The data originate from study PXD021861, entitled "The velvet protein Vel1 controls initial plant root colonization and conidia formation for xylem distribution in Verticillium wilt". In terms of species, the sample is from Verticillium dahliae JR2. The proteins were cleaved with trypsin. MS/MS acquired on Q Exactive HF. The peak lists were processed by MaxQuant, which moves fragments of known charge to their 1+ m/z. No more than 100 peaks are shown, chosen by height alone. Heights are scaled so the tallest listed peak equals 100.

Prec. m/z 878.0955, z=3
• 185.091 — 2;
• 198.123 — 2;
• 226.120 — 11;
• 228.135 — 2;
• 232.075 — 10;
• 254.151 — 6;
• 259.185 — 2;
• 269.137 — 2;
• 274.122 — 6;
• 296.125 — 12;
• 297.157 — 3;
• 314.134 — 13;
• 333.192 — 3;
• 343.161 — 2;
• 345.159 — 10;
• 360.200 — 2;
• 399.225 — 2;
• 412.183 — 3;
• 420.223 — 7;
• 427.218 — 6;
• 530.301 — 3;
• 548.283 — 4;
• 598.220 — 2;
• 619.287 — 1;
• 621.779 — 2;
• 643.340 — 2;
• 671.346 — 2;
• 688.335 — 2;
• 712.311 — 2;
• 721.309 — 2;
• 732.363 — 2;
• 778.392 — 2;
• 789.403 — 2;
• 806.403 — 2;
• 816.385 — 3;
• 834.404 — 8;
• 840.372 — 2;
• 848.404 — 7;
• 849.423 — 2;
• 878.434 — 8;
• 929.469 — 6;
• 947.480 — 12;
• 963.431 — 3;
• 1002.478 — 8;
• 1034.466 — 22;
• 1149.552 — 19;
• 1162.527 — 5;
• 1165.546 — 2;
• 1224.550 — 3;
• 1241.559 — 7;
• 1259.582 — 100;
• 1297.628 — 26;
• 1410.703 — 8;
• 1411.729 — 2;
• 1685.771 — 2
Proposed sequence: GLASDGGLYIPSEIPQADNWQSWK
Match confidence: 90%
Other possibilities: none
Mods: none | Chemical formula: C119H174N30O38 | Calculated mass: 2631.2605 Da | Precursor mass error: +1.6 ppm | Explained intensity: 64% | Backbone bonds with an ion: 10 of 23 | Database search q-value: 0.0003 | Neutral mass: 2631.265 Da | Residues whose order the peaks leave open: G1-Y9, P11-I14, N19-W20, W23-K24
Matched peaks:
185.091: int. PS
198.123: int. PQ-CO
226.120: int. PQ
228.135: int. GGL
296.125: int. PSE-H2O
297.157: int. PQA
314.134: int. PSE
333.192: y2
343.161: int. DGGL
412.183: int. PQAD
420.223: y3
427.218: int. IPSE
548.283: y4
621.779: y10-NH3²⁺
806.403: a9
816.385: b9-H2O
834.404: b9
848.404: y6
929.469: b10-H2O
947.480: b10
963.431: y7
1034.466: y8
1162.527: y9
1241.559: y10-H2O
1259.582: y10
1685.771: y14